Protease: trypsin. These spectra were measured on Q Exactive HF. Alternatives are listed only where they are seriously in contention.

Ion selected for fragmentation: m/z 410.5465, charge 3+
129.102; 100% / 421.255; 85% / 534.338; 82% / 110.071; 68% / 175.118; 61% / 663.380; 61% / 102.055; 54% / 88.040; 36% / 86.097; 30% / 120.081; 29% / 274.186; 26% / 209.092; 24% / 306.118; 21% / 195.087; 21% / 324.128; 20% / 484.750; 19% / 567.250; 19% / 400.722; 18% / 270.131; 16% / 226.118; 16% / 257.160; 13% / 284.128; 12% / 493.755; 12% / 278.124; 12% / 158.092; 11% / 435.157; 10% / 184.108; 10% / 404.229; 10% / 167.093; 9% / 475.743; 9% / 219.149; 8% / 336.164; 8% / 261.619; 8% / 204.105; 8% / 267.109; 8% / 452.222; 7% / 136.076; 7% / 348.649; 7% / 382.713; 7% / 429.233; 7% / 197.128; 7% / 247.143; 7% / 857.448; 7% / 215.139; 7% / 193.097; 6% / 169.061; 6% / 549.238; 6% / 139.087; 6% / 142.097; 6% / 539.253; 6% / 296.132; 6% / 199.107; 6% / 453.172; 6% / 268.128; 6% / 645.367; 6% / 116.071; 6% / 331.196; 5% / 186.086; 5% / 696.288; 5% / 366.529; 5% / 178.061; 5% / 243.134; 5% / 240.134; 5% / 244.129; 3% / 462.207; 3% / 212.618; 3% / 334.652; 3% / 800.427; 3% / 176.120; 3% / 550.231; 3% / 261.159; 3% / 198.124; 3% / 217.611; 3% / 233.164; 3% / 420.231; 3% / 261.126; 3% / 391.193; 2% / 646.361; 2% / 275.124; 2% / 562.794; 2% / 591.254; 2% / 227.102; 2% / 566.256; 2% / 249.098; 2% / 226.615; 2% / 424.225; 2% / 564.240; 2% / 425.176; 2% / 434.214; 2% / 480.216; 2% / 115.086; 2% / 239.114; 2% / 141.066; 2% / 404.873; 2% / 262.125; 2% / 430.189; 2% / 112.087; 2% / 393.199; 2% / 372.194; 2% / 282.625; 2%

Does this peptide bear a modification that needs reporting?
No, none.

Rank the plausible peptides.
DKEGHELFVR
Confidence: 98%

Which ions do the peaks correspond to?
421.255,y3
534.338,y4
110.071,immonium H
175.118,y1
663.380,y5
102.055,immonium E
88.040,a1
86.097,immonium L/I
120.081,immonium F
274.186,y2
306.118,internal EGH-H2O
195.087,internal GH
324.128,internal EGH
484.750,y8-H2O²⁺
567.250,b5
400.722,y6²⁺
226.118,b2-H2O
257.160,y2-NH3
284.128,b5²⁺
493.755,y8²⁺
158.092,y1-NH3
404.229,y3-NH3
167.093,internal GH-CO
219.149,internal FV-CO
267.109,internal HE
452.222,internal KEGH
348.649,b6²⁺
429.233,y7²⁺
247.143,internal FV
215.139,internal EL-CO
549.238,b5-H2O
539.253,a5
453.172,internal EGHE
645.367,y5-H2O
696.288,b6
243.134,internal EL
244.129,b2
176.120,y1 13C
261.159,internal LF
233.164,internal LF-CO
420.231,y7-H2O²⁺
275.124,b5-H2O²⁺
227.102,b2-NH3
249.098,internal HE-H2O
239.114,internal HE-CO
404.873,precursor-NH3³⁺
430.189,b4
112.087,immonium R-NH3

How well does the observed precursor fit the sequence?
The theoretical m/z is 410.5473, which gives an error of -1.9 ppm.